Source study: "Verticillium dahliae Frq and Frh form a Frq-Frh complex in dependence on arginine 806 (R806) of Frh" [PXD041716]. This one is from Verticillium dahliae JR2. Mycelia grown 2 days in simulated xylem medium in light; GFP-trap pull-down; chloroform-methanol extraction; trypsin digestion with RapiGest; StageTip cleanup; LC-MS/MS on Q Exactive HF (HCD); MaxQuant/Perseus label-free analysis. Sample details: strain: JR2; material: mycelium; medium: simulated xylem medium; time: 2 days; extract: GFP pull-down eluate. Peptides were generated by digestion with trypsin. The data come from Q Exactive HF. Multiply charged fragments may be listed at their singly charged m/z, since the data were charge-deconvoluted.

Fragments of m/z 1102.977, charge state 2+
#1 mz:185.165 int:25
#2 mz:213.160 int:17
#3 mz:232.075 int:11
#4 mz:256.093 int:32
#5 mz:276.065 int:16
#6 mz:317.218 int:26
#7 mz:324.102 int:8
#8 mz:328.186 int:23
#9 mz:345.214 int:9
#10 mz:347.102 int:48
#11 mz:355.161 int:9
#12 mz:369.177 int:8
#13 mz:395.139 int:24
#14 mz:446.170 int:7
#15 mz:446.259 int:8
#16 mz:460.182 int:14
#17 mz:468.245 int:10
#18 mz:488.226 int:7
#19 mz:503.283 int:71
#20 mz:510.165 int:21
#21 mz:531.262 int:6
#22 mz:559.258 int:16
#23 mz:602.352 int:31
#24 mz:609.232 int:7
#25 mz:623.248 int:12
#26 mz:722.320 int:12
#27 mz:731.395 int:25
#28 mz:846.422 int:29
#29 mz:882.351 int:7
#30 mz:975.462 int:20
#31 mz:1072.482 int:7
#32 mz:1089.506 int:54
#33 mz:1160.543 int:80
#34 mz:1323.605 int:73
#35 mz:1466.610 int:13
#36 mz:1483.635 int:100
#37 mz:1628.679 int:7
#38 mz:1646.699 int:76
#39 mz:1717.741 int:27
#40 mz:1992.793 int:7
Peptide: LVDC[Carbamidomethyl]AYC[Carbamidomethyl]YANEDEVGEGLK - 0.99
Chemical formula: C93H141N23O35S2; Monoisotopic mass: 2203.9402 Da; Precursor neutral mass: 2203.939 Da; Residues the ladder does not order: L1-V2, G17-K19
Marked peaks: 185.165 [a2] | 213.160 [b2] | 232.075 [int. C[Carbamidomethyl]A] | 276.065 [int. DC[Carbamidomethyl]] | 317.218 [y3] | 324.102 [int. YC[Carbamidomethyl]] | 328.186 [b3] | 347.102 [int. DC[Carbamidomethyl]A] | 395.139 [int. C[Carbamidomethyl]AY] | 446.170 [int. VDC[Carbamidomethyl]A] | 446.259 [y4] | 503.283 [y5] | 510.165 [int. DC[Carbamidomethyl]AY] | 531.262 [a5] | 559.258 [b5] | 602.352 [y6] | 722.320 [b6] | 731.395 [y7] | 846.422 [y8] | 882.351 [b7] | 975.462 [y9] | 1072.482 [y10-NH3] | 1089.506 [y10] | 1160.543 [y11] | 1323.605 [y12] | 1466.610 [y13-NH3] | 1483.635 [y13] | 1628.679 [y14-H2O] | 1646.699 [y14] | 1717.741 [y15] | 1992.793 [y17]